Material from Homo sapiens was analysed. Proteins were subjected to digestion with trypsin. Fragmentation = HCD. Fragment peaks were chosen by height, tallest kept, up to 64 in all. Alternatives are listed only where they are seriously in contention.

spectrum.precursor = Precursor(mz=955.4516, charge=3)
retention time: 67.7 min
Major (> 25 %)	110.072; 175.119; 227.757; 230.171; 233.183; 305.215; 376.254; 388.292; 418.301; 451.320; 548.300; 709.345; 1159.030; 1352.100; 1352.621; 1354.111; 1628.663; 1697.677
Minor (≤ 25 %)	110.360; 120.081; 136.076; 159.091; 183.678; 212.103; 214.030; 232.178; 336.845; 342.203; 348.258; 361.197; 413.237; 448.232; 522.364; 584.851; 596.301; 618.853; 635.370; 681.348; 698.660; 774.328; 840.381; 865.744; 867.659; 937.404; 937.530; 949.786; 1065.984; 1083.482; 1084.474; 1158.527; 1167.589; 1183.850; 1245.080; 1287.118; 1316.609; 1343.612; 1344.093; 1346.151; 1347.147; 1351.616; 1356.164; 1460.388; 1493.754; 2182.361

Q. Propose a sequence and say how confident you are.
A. [TMTpro]-AGDWK[TMTpro]CPNPTCENMNFSWR - 0.90

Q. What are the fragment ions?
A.
- imm(F), 120.081
- imm(W), 159.091
- y1, 175.119
- tag ion, 305.215
- a1, 348.258
- y2, 361.197
- b1, 376.254
- y3, 448.232
- b3, 548.300
- y5, 709.345
- y6, 840.381
- y7-NH3, 937.404
- precursor-NH3³⁺, 949.786
- y15²⁺, 1065.984
- y8, 1083.482
- y16²⁺, 1159.030
- y18²⁺, 1245.080

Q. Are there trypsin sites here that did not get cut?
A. Missed sites: 1, after K5.

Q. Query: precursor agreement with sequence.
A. The error is -5.6 ppm relative to the theoretical m/z of 955.4569.